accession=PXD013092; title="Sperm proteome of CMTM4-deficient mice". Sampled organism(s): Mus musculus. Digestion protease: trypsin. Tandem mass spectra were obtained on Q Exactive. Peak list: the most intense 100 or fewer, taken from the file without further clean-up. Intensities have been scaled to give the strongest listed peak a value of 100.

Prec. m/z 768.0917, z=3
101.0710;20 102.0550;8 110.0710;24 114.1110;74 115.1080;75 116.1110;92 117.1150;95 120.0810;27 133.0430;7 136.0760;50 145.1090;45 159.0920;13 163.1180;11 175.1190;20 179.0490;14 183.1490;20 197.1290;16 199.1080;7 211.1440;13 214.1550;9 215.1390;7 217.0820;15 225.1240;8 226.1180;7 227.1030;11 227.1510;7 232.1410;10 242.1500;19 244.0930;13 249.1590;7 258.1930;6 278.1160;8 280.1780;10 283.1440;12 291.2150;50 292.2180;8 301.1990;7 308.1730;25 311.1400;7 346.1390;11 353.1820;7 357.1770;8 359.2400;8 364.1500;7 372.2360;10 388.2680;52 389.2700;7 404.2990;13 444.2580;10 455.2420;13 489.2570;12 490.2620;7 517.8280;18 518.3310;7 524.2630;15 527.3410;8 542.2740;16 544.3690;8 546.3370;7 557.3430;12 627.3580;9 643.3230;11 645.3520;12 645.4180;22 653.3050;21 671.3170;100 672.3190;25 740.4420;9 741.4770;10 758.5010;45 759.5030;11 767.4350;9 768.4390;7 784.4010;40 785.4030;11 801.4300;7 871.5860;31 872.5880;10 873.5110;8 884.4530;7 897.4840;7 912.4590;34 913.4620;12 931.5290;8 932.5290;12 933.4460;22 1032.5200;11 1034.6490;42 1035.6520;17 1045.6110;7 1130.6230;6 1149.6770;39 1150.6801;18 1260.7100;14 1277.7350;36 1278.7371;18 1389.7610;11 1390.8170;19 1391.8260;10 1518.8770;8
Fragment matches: 101.0710 Q immonium, 102.0550 E immonium, 114.1110 reporter ion, 115.1080 reporter ion, 116.1110 reporter ion, 117.1150 reporter ion, 120.0810 F immonium, 136.0760 Y immonium, 145.1090 whole tag, 197.1290 int. LT-H2O, 214.1550 int. IQ-CO, 215.1390 int. LT, 217.0820 int. SE, 242.1500 int. IQ, 244.0930 int. QD, 280.1780 a1, 291.2150 y1, 292.2180 y1 13C, 308.1730 b1, 346.1390 int. FSE-H2O, 357.1770 int. IQD, 364.1500 int. FSE, 388.2680 y2, 389.2700 y2 13C, 455.2420 b2, 517.8280 y7^2, 518.3310 y7^2 13C, 524.2630 b3-H2O, 527.3410 y3-NH3, 542.2740 b3, 544.3690 y3, 643.3230 a4, 645.4180 y4, 653.3050 b4-H2O, 671.3170 b4, 672.3190 b4 13C, 741.4770 y5-NH3, 758.5010 y5, 759.5030 y5 13C, 784.4010 b5, 785.4030 b5 13C, 871.5860 y6, 872.5880 y6 13C, 912.4590 b6, 913.4620 b6 13C, 1034.6490 y7, 1035.6520 y7 13C, 1149.6770 y8, 1150.6801 y8 13C, 1260.7100 y9-NH3, 1277.7350 y9, 1278.7371 y9 13C, 1390.8170 y10, 1391.8260 y10 13C, 1518.8770 y11
Peptide: (itraq4)-YFSEIQIQDYILTRPK(itraq4), confident, 99%
Monoisotopic mass: 2301.2613 Da
Explained intensity: 76%
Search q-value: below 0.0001
Species: Mus musculus
Neutral mass: 2301.253 Da